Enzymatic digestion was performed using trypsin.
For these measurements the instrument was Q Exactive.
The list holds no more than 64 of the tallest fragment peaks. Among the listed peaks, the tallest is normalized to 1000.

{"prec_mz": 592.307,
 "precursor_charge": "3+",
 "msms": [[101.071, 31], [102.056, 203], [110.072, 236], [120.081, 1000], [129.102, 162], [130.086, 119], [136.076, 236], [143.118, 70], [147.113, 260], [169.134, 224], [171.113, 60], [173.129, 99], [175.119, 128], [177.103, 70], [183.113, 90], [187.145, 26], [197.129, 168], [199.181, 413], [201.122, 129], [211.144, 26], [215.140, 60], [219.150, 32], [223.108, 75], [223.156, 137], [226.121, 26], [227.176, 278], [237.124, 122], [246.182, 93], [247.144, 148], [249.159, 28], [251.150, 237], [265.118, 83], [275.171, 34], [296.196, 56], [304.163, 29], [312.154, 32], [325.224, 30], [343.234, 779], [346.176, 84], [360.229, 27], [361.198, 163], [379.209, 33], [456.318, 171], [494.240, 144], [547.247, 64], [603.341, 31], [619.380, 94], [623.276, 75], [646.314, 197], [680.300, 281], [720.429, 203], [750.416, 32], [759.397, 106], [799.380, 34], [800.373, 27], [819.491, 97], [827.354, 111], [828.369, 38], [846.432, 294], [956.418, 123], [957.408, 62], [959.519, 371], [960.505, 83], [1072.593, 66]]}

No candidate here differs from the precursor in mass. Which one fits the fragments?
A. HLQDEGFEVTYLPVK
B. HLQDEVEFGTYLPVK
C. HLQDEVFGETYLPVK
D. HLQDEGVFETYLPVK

The peptide is HLQDEGFEVTYLPVK (A). How many b and y ions match? 13 for A, 10 for B, 10 for C and 11 for D.

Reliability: near certain
Identified fragments:
101.071 immonium Q
102.056 immonium E
110.072 immonium H
120.081 immonium F
129.102 y1-H2O
130.086 y1-NH3
136.076 immonium Y
147.113 y1
169.134 PV-CO internal
173.129 VT-CO internal
183.113 VT-H2O internal
197.129 PV internal
201.122 VT internal
211.144 LP internal
223.156 a2
237.124 TY-CO internal
246.182 y2
251.150 b2
265.118 TY internal
325.224 y3-H2O
343.234 y3
361.198 b3-H2O
379.209 b3
456.318 y4
494.240 b4
619.380 y5
623.276 b5
680.300 b6
720.429 y6
819.491 y7
956.418 b8